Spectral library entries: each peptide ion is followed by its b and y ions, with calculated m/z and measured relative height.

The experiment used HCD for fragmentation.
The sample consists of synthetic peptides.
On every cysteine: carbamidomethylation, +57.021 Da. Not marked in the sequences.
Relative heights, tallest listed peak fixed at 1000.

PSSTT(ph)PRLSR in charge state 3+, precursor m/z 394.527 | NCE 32
175.119 70 [y(1)]
185.092 60 [b(2)]
262.151 30 [y(2)]
266.172 20 [y(4)++]
272.124 10 [b(3)]
314.698 1000 [y(5)++]
375.235 60 [y(3)]
499.245 10 [y(8)++]
542.761 30 [y(9)++]
628.389 20 [y(5)]

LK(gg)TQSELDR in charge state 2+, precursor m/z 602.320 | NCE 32
175.119 130 [y(1)]
290.146 40 [y(2)]
356.229 110 [b(2)]
403.230 60 [y(3)]
457.277 50 [b(3)]
532.273 40 [y(4)]
545.778 190 [y(8)++]
619.305 150 [y(5)]
747.363 250 [y(6)]
848.411 1000 [y(7)]
1090.549 50 [y(8)]

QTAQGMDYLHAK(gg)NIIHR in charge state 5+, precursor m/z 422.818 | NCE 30
156.593 50 [y(2)++]
175.119 450 [y(1)]
213.135 40 [y(3)++]
230.114 220 [b(2)]
269.677 40 [y(4)++]
301.151 240 [b(3)]
312.178 710 [y(2)]
326.698 20 [y(5)++]
368.212 110 [y(8)+++]
405.907 110 [y(9)+++]
425.262 1000 [y(3)]
429.209 60 [b(4)]
447.767 40 [y(6)++]
460.262 70 [y(10)+++]
483.286 220 [y(7)++]
486.231 320 [b(5)]
498.604 230 [y(11)+++]
538.346 250 [y(4)]
551.815 950 [y(8)++]
608.357 480 [y(9)++]
652.389 380 [y(5)]
689.889 190 [y(10)++]
747.402 400 [y(11)++]
843.407 30 [b(14)++]
894.527 130 [y(6)]
965.564 280 [y(7)]
1102.623 40 [y(8)]